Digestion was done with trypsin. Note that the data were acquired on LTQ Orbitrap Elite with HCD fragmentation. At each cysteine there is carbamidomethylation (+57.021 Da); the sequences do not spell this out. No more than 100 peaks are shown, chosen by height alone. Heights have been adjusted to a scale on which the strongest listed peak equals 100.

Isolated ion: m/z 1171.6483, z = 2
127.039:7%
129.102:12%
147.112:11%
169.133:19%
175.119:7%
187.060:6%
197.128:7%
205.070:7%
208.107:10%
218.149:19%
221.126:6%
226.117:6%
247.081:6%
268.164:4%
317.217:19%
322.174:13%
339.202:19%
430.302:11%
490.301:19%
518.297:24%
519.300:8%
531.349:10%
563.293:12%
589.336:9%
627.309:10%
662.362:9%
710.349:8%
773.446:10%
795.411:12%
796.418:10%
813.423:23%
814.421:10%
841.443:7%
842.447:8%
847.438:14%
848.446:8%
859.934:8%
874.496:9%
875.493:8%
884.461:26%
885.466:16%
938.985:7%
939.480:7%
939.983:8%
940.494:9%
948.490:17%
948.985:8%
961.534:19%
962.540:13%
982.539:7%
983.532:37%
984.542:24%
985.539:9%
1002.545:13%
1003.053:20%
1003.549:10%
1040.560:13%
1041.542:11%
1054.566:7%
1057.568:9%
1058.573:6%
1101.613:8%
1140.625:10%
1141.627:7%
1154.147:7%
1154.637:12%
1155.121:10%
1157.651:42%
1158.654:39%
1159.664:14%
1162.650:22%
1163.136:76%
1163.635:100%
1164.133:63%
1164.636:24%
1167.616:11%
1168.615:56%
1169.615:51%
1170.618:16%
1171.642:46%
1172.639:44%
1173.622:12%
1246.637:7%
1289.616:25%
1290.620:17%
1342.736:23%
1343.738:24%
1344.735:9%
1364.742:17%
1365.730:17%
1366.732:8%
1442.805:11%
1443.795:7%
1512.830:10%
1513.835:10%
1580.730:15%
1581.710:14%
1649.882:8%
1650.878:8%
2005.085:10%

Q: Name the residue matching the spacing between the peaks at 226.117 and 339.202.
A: With a residue mass of 113.084, leucine or isoleucine (L/I) matches the gap of 113.085.

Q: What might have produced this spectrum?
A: QPIPVASHAVGQPVSTGGQTLVAK 99%

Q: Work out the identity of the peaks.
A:
129.10 y(1)-H2O
147.11 y(1)
169.13 PV-CO internal
197.13 PV internal
208.11 b(2)-H2O
218.15 y(2)
226.12 b(2)
268.16 PVA internal
317.22 y(3)
322.17 b(3)-NH3
339.20 b(3)
430.30 y(4)
518.30 b(5)-NH3
519.30 b(5)-NH3 iso1
531.35 y(5)
563.29 PVASHA internal
589.34 b(6)-NH3
773.45 y(8)
813.42 b(8)-NH3
814.42 b(8)-NH3 iso1
842.45 b(18)^2
874.50 y(9)
875.49 y(9) iso1
884.46 b(9)-NH3
885.47 b(9)-NH3 iso1
948.49 b(20)-NH3^2
948.99 b(20)-NH3^2 iso1
961.53 y(10)
962.54 y(10) iso1
982.54 b(10)-H2O
983.53 b(10)-NH3
984.54 b(10)-NH3 iso1
985.54 b(10)-NH3 iso2
1002.55 y(21)^2
1003.05 y(21)^2 iso1
1003.55 y(21)^2 iso2
1040.56 b(11)-NH3
1054.57 b(22)-NH3^2
1057.57 b(11)
1058.57 b(11) iso1
1140.63 y(12)-NH3
1141.63 y(12)-NH3 iso1
1157.65 y(12)
1158.65 y(12) iso1
1159.66 y(12) iso2
1162.65 precursor-H2O^2
1163.14 precursor-NH3^2
1163.64 precursor-NH3^2 iso1
1164.13 precursor-NH3^2 iso2
1164.64 precursor-NH3^2 iso3
1167.62 b(12)-H2O
1168.62 b(12)-NH3
1169.62 b(12)-NH3 iso1
1170.62 b(12)-NH3 iso2
1171.64 precursor^2
1342.74 y(14)
1343.74 y(14) iso1
1344.74 y(14) iso2
1364.74 b(14)-NH3
1512.83 y(16)
1513.84 y(16) iso1
1649.88 y(17)
1650.88 y(17) iso1

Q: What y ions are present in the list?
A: y1, y2, y3, y4, y5, y8, y9, y10, y12, y14, y16, y17 and y21.

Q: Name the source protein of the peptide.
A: Myocardin-related transcription factor B (MRTFB, Q9ULH7), residues 641 to 664.